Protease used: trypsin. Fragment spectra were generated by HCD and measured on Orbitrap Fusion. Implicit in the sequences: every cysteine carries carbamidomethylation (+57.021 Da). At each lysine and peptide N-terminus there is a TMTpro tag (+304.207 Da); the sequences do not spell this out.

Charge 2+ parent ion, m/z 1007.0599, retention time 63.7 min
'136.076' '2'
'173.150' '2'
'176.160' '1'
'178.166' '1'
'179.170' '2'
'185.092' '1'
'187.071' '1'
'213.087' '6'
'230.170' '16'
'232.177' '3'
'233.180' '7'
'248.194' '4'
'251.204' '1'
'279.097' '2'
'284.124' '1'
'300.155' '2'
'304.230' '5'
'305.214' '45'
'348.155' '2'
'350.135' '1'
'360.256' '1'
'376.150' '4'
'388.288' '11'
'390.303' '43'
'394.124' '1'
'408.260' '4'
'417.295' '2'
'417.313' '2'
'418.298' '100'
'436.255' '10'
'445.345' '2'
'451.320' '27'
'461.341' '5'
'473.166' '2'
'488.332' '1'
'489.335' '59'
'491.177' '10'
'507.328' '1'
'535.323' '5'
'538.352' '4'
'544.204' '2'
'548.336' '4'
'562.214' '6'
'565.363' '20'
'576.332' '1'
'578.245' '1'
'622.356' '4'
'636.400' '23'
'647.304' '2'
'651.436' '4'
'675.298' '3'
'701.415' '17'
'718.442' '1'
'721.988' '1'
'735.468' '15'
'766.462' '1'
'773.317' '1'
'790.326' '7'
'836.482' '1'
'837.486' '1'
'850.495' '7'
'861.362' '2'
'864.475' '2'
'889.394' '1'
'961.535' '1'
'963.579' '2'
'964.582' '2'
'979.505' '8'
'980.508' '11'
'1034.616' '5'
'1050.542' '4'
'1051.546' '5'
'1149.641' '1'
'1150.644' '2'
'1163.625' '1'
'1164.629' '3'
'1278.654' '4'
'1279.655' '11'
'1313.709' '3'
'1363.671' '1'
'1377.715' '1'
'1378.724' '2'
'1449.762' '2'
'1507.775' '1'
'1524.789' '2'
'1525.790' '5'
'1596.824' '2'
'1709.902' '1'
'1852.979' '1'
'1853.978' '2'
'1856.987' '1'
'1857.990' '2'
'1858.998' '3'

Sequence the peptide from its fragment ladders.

Precursor record: m/z 1007.0599 | charge 2+ | neutral mass 2012.105 Da.

y ions: C-terminus first, starting mass water plus a proton (19.018):
y1 451.320: +432.302 = K(+304.21)
y2 565.363: +114.043 = N
y3 636.400: +71.037 = A
y4 735.468: +99.068 = V
y5 850.495: +115.027 = D
y6 963.579: +113.084 = L/I
y7 1034.616: +71.037 = A
y8 1149.641: +115.025 = D
y 1524.789: +375.148 = a gap, not read here
MH+ exceeds the last y ion by 488.32, corresponding to possibly A + L/I, after taking off the terminal +304.21

b ions in order from the N-terminus, measured from a proton (1.007):
b1 418.298: +417.291 = L/I with the terminal +304.21
b2 489.335: +71.037 = A
b4 701.415: +212.080 = possibly D + P
b5 864.475: +163.060 = Y
b6 979.505: +115.030 = D
b7 1050.542: +71.037 = A
b8 1163.625: +113.083 = L/I
b9 1278.654: +115.029 = D
b10 1377.715: +99.061 = V
Between the last b ion and the whole peptide (MH+ - H2O): 617.39 = a gap, not read here

From these steps alone: LA[212.080]YDALDVANK. Mass does not tell L from I, so L stands for either.

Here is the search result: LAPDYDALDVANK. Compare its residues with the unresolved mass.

- PD: calculated 212.080, observed 212.080
Calculated mass 2012.108 Da; observed 2012.105 Da.

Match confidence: almost certain
Explained peaks: 136.076: immonium Y; 185.092: PD-CO internal; 187.071: DA internal; 213.087: PD internal; 279.097: DY internal; 284.124: APD internal; 300.155: DAL internal; 305.214: whole tag; 350.135: YDA internal; 376.150: PDY internal; 390.303: a1; 394.124: DYD internal; 418.298: b1; 451.320: y1; 461.341: a2; 489.335: b2; 491.177: PDYD internal; 548.336: y2-NH3; 562.214: PDYDA internal; 565.363: y2; 636.400: y3; 675.298: PDYDAL internal; 701.415: b4; 718.442: y4-NH3; 735.468: y4; 836.482: a5; 850.495: y5; 864.475: b5; 963.579: y6; 964.582: y6 isotope; 979.505: b6; 1034.616: y7; 1050.542: b7; 1051.546: b7 isotope; 1149.641: y8; 1163.625: b8; 1278.654: b9; 1377.715: b10; 1524.789: y11
Likely interfering peptide: MVSPIESAEDLSK (2+), giving 535.323: b2; 538.352: y2; 622.356: b3; 651.436: y3; 766.462: y4; 961.535: b6; 1363.671: b10